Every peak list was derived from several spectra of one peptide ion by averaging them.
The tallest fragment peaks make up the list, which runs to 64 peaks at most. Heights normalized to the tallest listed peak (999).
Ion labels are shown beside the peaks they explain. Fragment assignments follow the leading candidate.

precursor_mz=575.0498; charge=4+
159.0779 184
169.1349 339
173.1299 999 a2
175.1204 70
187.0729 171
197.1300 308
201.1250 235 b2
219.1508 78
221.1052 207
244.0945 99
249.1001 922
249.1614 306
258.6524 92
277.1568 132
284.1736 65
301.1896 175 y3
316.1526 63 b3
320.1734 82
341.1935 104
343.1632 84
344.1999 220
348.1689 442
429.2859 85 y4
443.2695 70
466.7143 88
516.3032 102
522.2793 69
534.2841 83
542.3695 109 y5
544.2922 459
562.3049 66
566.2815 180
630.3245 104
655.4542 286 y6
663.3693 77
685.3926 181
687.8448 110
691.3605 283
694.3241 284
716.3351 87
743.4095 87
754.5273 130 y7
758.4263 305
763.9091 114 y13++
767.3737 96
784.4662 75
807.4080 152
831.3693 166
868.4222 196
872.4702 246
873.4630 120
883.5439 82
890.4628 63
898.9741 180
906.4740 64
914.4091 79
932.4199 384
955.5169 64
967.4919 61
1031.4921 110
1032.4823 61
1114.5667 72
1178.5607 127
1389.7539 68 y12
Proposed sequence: TVDALGN[Deamidated]VHYDDNQVILKGPK 75%; or TVDALGNVHYDDNQ[Deamidated]VILKGPK 15%; or none of these 10%
Source protein: LPS-assembly protein LptD (lptD, P31554) | Protein positions: 103-123

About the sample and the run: Sample origin: Escherichia coli. Spectra were acquired by HCD fragmentation.